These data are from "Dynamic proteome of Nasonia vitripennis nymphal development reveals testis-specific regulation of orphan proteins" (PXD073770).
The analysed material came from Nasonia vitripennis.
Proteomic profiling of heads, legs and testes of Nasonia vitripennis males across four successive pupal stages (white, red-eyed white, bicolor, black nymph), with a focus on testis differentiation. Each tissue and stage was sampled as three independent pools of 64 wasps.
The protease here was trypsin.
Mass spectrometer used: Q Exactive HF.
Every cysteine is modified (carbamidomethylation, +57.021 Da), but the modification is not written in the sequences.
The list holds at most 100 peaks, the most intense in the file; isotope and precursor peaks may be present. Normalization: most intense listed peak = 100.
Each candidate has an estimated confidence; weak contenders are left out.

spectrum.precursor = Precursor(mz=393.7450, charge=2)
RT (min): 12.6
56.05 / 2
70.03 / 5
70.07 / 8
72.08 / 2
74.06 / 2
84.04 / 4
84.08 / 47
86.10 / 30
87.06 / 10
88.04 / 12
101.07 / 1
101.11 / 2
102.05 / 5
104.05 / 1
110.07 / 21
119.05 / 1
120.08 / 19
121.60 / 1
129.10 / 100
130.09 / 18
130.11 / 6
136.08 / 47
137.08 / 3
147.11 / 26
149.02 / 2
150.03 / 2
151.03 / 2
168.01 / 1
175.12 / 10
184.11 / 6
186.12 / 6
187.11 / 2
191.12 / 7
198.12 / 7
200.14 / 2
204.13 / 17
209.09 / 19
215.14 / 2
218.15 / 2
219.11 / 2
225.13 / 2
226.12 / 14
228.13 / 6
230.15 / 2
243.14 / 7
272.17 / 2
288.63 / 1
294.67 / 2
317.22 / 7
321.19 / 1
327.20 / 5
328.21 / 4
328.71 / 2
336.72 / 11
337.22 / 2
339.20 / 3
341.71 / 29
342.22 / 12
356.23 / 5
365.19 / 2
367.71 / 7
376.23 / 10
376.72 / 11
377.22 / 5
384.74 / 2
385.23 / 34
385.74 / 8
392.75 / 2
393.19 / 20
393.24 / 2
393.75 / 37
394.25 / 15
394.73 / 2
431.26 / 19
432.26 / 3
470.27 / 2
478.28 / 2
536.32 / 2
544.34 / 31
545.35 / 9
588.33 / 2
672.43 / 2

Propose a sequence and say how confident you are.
{"NKINLGK": "almost certain, 99%"}

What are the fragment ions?
129.10 y1-H2O; 84.08 immonium K-NH3; 393.75 prec^2; 385.23 prec-NH3^2; 544.34 y5; 86.10 immonium L/I; 147.11 y1; 431.26 y4; 130.09 y1-NH3; 204.13 y2; 394.25 prec^2 iso1; 226.12 b2-NH3; 336.72 y6^2; 87.06 a1; 545.35 y5 iso1; 385.74 prec-NH3^2 iso1; 317.22 y3; 243.14 b2; 130.11 y1-H2O iso1; 186.12 y2-H2O; 356.23 b3; 328.21 y6-NH3^2; 339.20 b3-NH3; 101.11 immonium K; 337.22 y6^2 iso1; 470.27 b4; 187.11 y2-NH3; 225.13 b2-H2O; 672.43 y6; 384.74 prec-H2O^2

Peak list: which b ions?
b2, b3 and b4.

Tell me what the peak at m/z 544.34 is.
m/z 544.34 is y5: the last 5 residues (INLGK), charge 1+.